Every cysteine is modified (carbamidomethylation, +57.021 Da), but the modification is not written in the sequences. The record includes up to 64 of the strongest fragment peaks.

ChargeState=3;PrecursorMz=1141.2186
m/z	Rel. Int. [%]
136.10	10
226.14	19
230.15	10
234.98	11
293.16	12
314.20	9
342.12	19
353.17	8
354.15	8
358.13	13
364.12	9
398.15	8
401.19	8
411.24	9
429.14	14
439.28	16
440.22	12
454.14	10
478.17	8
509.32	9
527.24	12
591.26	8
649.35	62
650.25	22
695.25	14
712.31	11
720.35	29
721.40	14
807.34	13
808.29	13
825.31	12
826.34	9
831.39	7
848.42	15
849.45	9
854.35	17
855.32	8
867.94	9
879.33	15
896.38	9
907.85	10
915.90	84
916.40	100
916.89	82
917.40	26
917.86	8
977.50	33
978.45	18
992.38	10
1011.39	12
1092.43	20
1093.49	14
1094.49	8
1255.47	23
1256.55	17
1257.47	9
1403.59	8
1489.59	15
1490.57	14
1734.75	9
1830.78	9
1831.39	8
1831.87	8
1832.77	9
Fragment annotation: [(136.10, "Imm-Y"), (234.98, "b2"), (398.15, "b3"), (439.28, "y3"), (527.24, "b4"), (649.35, "y5"), (650.25, "y5 13C"), (695.25, "b6-NH3"), (712.31, "b6"), (720.35, "y6"), (721.40, "y6 13C"), (807.34, "b7-H2O"), (825.31, "b7"), (831.39, "y7-NH3"), (848.42, "y7"), (849.45, "y7 13C"), (879.33, "b8-NH3"), (896.38, "b8"), (916.40, "y15++"), (977.50, "y8"), (978.45, "y8 13C"), (992.38, "b9-NH3"), (1092.43, "y9 or y18++"), (1255.47, "y10"), (1256.55, "y10 13C"), (1489.59, "y12"), (1490.57, "y12 13C"), (1830.78, "y15")]
Match: SFYEANLALTQQPQPPFSFYDEQAPIYTR (almost certain, 99%)
Mods: none; Precursor mass error: +1.1 ppm; Share of listed intensity explained: 51%; Backbone bonds with an ion: 14 of 28; Precursor neutral mass: 3420.634 Da

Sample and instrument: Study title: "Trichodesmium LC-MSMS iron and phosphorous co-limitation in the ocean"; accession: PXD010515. The material is from Trichodesmium erythraeum IMS101. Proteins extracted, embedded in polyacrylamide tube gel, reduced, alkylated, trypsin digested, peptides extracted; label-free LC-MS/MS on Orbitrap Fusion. Recorded for this sample: strain: IMS101. Proteins were digested with trypsin. Instrument used: Orbitrap Fusion. Fragments were measured at unit resolution, so match them within 0.5 m/z.